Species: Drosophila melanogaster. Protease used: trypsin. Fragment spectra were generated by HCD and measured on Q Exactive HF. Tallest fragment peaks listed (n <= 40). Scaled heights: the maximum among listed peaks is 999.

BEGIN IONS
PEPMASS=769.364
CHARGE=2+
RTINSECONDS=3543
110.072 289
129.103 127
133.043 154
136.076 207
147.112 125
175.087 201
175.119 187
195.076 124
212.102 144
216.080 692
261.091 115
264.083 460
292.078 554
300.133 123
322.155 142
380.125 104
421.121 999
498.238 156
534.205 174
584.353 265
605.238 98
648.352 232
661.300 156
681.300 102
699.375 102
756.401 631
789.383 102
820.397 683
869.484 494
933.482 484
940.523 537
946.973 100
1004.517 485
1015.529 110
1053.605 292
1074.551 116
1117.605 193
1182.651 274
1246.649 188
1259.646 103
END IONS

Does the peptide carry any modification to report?
Yes, as follows: carbamidomethylation on C1 and oxidation on M10.

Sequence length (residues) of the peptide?
Residue count: 13.

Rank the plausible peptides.
C(+57.02)MELALGDVM(+15.99)NIR
ID confidence: 99%

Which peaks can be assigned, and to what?
133.04 [a1+]; 175.12 [y1+]; 261.09 [int ME]; 264.08 [a2+]; 292.08 [b2+]; 421.12 [b3+]; 534.21 [b4+]; 584.35 [y5-CH4SO+]; 605.24 [b5+]; 648.35 [y5+]; 699.38 [y6-CH4SO+]; 756.40 [y7-CH4SO+]; 820.40 [y7+]; 869.48 [y8-CH4SO+]; 933.48 [y8+]; 940.52 [y9-CH4SO+]; 1004.52 [y9+]; 1053.61 [y10-CH4SO+]; 1117.61 [y10+]; 1182.65 [y11-CH4SO+]; 1246.65 [y11+]

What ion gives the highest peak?
mz=421.121; ion=b3+; description=the first 3 residues (CME), charge 1+

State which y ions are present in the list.
y1, y5, y7, y8, y9, y10 and y11.

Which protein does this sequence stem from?
Sodium/potassium-transporting ATPase subunit alpha (Atpalpha, P13607), residues 477 to 489 (other genes whose proteins hold it: 4).

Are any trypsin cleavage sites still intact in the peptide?
None were missed.